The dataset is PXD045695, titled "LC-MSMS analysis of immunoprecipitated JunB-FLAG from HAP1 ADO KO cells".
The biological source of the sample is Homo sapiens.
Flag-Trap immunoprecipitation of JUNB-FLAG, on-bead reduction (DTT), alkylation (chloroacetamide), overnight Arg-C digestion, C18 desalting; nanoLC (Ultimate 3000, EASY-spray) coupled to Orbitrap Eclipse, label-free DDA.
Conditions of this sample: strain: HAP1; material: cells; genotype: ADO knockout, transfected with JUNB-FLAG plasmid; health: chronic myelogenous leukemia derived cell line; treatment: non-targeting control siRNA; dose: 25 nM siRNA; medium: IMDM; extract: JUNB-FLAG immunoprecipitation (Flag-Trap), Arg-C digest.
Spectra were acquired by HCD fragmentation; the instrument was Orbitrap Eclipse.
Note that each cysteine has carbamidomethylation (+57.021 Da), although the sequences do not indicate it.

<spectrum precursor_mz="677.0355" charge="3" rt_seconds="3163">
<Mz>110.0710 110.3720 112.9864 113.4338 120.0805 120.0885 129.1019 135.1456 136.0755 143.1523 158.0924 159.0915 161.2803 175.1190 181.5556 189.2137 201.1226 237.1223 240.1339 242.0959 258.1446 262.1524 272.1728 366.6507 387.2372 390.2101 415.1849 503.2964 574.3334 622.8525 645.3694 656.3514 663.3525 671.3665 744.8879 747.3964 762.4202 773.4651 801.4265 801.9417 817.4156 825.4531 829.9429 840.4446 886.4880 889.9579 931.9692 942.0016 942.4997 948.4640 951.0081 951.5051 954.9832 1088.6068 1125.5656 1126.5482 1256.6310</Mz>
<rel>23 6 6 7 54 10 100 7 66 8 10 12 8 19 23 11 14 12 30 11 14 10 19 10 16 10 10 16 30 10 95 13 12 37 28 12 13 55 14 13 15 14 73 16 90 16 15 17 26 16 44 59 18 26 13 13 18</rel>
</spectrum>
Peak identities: 645.3694 y6 | 886.4880 y17++ | 829.9429 y16++ | 951.5051 y18++ iso1 | 773.4651 y7 | 951.0081 y18++ | 671.3665 parent-NH3+++ | 574.3334 y5 | 240.1339 b2-H2O | 744.8879 y14++ | 1088.6068 y10 | 942.4997 y18-NH3++ | 175.1190 y1 | 1256.6310 b12 | 942.0016 y18-H2O++ | 387.2372 y7++ | 503.2964 y4 | 258.1446 b2 | 201.1226 int. SL | 801.4265 y15++ | 656.3514 b6 | 1126.5482 b11-NH3 | 390.2101 y3 | 415.1849 int. GLDE | 158.0924 y1-NH3 | 622.8525 y12++ | 262.1524 y2
Best hit: KELGLDEGVDSLKAAIQSR
Reliability: 99%
Matched intensity: 58%
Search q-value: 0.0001
Protein match: DnaJ homolog subfamily C member 9 (DNAJC9, Q8WXX5)
Position in protein: 205-223
Protein's organism: Homo sapiens
Neutral mass: 2028.085 Da
Order taken from the database: G8-V9, D10-L12